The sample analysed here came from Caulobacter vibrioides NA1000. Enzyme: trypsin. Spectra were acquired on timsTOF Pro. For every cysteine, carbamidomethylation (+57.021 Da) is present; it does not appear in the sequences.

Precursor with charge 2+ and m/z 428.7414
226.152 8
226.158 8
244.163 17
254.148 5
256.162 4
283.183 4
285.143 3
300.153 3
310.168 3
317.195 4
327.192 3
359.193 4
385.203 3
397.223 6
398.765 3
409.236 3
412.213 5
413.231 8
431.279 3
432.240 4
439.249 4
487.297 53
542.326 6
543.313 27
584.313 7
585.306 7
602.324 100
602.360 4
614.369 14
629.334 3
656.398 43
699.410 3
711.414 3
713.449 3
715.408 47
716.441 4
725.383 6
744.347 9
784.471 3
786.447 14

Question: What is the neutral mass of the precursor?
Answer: 855.468 Da, calculated as (m/z − 1.00728) × 2.

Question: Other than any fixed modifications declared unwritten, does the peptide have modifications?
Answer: No modification to report.

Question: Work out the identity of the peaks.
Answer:
244.163: y2+
300.153: internal LAD
359.193: y3+
412.213: y4-H2O+
543.313: y5+
656.398: y6+

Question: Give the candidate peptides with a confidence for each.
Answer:
1. AELLADPK	high

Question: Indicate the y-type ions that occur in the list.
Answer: y2, y3, y5 and y6.

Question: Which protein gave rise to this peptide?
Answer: Anthranilate synthase component 1 (trpE, A0A0H3C9J6), residues 329 to 336.

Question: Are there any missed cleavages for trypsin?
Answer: None were missed.